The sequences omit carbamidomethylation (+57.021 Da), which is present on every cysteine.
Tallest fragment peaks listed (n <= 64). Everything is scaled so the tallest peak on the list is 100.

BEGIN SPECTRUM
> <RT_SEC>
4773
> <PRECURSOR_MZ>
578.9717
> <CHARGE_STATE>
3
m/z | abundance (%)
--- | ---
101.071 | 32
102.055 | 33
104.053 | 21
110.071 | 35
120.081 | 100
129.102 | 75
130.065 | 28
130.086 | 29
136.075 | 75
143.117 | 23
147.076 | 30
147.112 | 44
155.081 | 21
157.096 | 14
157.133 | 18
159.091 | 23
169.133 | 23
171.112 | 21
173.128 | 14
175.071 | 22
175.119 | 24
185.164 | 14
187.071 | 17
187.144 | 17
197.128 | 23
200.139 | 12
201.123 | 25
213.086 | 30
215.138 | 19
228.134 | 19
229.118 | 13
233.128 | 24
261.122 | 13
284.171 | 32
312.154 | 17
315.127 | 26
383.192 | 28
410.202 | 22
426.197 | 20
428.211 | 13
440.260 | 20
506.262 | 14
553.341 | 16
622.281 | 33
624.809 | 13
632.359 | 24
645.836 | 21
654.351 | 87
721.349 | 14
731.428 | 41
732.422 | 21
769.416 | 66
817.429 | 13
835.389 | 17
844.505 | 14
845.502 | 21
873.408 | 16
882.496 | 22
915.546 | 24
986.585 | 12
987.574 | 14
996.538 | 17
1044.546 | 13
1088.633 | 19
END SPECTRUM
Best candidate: QADIPDVNLSELGVHK (confidence 99%)
Chemical formula: C75H123N21O26 | Mass error: -0.9 ppm | Bonds covered: 9 of 15 | Source protein: Phosphoglucomutase 1, chloroplastic (PGM1, A0A2R6W0K6) | Location: 253-268 | Order not shown by the fragments: Q1-D3, P5-V7, S10-E11, G13-V14
Peak annotations: y1 at 147.112 | y2 at 284.171 | y4 at 440.260 | y5 at 553.341 | y7 at 769.416 | y8 at 882.496 | y9 at 996.538 | y12++ at 654.351 | b3 at 315.127 | b4 at 428.211 | y1-H2O at 129.102 | y1-NH3 at 130.086 | y12-NH3++ at 645.836 | b4-H2O at 410.202 | b6-H2O at 622.281 | b7-H2O at 721.349 | b8-H2O at 835.389 | a1 at 101.071 | int(PDV) at 312.154 | int(PDVN) at 426.197 | E immonium at 102.055 | H immonium at 110.071

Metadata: Species sampled: Marchantia polymorpha. Sample details: run type: fraction series; material: thallus with rhizoids; pooled conditions: Tak-1, Tak-2, Mpfer-1, Mpmri-1; extract: strong cation exchange fractionation; fraction: SCX fraction 8. The protein sample was treated with trypsin for digestion. Spectra were recorded on Q Exactive Plus using HCD fragmentation.